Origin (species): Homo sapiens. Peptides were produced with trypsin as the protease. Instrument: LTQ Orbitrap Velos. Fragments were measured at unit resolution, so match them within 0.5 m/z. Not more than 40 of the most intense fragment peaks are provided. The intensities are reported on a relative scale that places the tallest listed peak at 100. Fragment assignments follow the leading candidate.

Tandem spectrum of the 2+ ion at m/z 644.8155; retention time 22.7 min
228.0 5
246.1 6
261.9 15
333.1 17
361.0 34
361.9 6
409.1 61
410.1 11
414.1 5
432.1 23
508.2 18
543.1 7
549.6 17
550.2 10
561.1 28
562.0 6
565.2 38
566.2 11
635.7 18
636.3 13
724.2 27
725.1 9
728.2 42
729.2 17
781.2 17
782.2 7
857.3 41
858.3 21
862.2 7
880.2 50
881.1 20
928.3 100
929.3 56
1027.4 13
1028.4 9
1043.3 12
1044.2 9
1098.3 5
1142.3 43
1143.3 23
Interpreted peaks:
m/z 246.1: y2 +VK
m/z 409.1: y3 +Y
m/z 508.2: y4 +V
m/z 565.2: y5 +G
m/z 728.2: y6 +Y
m/z 857.3: y7 +E
m/z 928.3: y8 +A
m/z 1027.4: y9 +V
m/z 1098.3: y10 +A
m/z 549.6: y10^2
m/z 261.9: b3 +SCA
m/z 361.0: b4 +V
m/z 432.1: b5 +A
m/z 561.1: b6 +E
m/z 724.2: b7 +Y
m/z 781.2: b8 +G
m/z 880.2: b9 +V
m/z 1043.3: b10 +Y
m/z 1142.3: b11 +V
m/z 228.0: y2-18
m/z 414.1: b5-18
m/z 543.1: b6-18
m/z 862.2: b9-18
m/z 333.1: a4
m/z 635.7: precursor-18^2
m/z 361.9: b4+i
m/z 410.1: y3+i
m/z 562.0: b6+i
m/z 566.2: y5+i
m/z 725.1: b7+i
m/z 729.2: y6+i
m/z 782.2: b8+i
m/z 858.3: y7+i
m/z 881.1: b9+i
m/z 929.3: y8+i
m/z 1028.4: y9+i
m/z 1044.2: b10+i
m/z 1143.3: b11+i
Sequence: SCAVAEYGVYVK
Certainty: 0.99
Other candidates: n/a
Mods: none
Formula: C58H89N13O18S
Calculated mass: 1287.6169 Da
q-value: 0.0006